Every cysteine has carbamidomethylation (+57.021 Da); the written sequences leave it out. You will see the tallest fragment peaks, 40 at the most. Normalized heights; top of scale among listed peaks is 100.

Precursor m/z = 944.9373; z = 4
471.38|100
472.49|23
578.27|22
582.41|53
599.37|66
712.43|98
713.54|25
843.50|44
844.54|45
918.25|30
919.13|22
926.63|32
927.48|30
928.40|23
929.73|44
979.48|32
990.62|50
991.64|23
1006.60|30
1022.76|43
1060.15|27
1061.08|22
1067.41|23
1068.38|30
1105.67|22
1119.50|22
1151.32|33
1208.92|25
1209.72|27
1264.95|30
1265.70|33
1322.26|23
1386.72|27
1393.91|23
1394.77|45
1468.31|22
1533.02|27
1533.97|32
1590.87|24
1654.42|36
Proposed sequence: YSMPVPM[Oxidation]MNIINGGEHADN[Deamidated]NVDIQEFMIQPVGAK
Probability: 25%
Not ruled out: YSM[Oxidation]PVPMMNIIN[Deamidated]GGEHADNNVDIQEFMIQPVGAK - 20%; YSMPVPMM[Oxidation]NIINGGEHADN[Deamidated]NVDIQEFMIQPVGAK - 15%; YSMPVP[Oxidation]MMNIINGGEHADN[Deamidated]NVDIQEFMIQPVGAK - 5%
The peaks do not settle the modification site.
Annotation for the first candidate: 471.38 (y5); 712.43 (y7); 599.37 (y6); 990.62 (y9); 843.50 (y8); 929.73 (b17^2+); 1265.70 (b23^2+); 1151.32 (b21^2+); 1533.02 (b27^2+); 713.54 (y7 M+1); 1208.92 (b22^2+); 991.64 (y9 M+1); 472.49 (y5 M+1); 1393.91 (b25^2+); 1067.41 (b9); 1119.50 (y10 or y20-18^2+); 578.27 (b5)

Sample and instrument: Digestion: trypsin. MS/MS acquired on LTQ Orbitrap Velos. MS2 resolution: low (0.5 m/z tolerance).